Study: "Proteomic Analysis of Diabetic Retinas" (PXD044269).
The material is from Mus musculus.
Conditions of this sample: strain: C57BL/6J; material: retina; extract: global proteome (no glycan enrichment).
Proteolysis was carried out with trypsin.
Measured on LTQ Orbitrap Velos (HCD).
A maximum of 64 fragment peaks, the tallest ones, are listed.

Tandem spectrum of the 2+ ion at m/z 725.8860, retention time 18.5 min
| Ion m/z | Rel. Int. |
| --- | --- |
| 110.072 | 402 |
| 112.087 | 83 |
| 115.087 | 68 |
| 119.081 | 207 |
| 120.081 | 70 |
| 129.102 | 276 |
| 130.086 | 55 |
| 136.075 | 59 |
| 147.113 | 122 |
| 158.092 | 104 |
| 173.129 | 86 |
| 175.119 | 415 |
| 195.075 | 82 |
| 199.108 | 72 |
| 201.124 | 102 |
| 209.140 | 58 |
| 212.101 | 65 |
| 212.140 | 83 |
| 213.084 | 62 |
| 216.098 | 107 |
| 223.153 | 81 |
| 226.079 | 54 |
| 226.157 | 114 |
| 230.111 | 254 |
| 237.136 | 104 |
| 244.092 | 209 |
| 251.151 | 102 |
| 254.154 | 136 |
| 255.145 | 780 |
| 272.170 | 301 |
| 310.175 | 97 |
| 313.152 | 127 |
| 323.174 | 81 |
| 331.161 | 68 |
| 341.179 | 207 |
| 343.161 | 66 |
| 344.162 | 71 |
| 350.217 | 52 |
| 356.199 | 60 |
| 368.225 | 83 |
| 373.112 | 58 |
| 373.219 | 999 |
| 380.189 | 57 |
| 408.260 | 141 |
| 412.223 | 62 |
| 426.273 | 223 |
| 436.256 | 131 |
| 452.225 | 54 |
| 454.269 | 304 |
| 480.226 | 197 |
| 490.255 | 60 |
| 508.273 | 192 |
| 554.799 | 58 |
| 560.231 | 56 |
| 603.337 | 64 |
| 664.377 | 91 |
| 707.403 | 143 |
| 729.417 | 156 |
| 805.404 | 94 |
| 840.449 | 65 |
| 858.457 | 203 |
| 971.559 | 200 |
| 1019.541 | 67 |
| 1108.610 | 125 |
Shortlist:
#1 NEVHLEIKDPTR	confident
Mods: none; Mass error: -0.1 ppm; Bonds covered: 7 of 11; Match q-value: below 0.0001; Protein match: Neuronal cell adhesion molecule (Nrcam, Q810U4); Residues: 530-541; Species: Mus musculus; Measured neutral mass: 1449.757 Da; Residues whose order the peaks leave open: N1-E2, I7-D9, P10-T11
Peak annotations: {"110.07": "imm. H", "112.09": "imm. R-NH3", "158.09": "y1-NH3", "175.12": "y1", "216.10": "a2", "226.08": "b2-H2O", "244.09": "b2", "341.18": "int KDP", "343.16": "b3", "350.22": "int VHL", "356.20": "y3-NH3", "373.22": "y3", "380.19": "int HLE", "452.23": "a4", "454.27": "int IKDP", "480.23": "b4", "554.80": "y9^2+", "729.42": "y6", "840.45": "y7-H2O", "858.46": "y7", "971.56": "y8", "1108.61": "y9"}